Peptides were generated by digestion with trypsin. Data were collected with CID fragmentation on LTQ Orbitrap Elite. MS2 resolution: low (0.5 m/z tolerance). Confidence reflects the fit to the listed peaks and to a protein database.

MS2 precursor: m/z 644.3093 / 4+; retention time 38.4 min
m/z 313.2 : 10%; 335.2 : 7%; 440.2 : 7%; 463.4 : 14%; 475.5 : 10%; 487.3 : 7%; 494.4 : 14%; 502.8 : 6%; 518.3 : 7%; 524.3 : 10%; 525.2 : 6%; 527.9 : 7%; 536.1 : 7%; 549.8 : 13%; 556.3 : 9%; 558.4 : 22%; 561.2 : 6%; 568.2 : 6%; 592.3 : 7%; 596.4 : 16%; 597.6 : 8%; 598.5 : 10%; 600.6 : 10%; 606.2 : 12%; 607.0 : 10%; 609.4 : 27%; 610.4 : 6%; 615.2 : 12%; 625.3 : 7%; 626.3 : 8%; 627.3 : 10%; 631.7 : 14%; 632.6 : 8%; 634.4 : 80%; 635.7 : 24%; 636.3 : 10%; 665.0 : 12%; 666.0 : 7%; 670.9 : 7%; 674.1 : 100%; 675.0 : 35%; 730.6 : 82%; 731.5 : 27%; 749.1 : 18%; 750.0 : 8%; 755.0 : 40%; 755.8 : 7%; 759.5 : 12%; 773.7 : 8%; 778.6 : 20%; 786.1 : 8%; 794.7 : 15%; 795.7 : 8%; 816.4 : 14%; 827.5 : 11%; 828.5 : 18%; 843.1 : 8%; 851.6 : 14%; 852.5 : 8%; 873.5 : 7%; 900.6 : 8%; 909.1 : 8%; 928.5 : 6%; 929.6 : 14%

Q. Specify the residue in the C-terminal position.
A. Arginine, written R.

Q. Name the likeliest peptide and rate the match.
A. KLAPDAYNNQIEYEHRAPEC(+57.02)R (0.99)

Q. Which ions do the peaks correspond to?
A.
- y2, 335.2
- y4, 561.2
- y7++, 463.4
- y8++, 527.9
- y9++, 609.4
- y10++, 674.1
- y11++, 730.6
- y12++, 794.7
- y13++, 851.6
- y18+++, 755.0
- y19+++, 778.6
- b3, 313.2
- b6, 596.4
- b7, 759.5
- b8, 873.5
- b9++, 494.4
- b10++, 558.4
- b11++ or y5-NH3, 615.2
- y20+++ or b14-H2O++, 816.4

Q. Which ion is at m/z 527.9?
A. Peak at m/z 527.9, assigned y8++: the last 8 residues (EHRAPECR), charge 2+.

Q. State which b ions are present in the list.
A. b3, b6, b7, b8, b9 and b10.

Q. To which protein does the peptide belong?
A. Methylcytosine dioxygenase TET2 (TET2, Q6N021), residues 1339 to 1359.

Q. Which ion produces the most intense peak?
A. m/z 674.1 is y10++: the last 10 residues (EYEHRAPECR), charge 2+.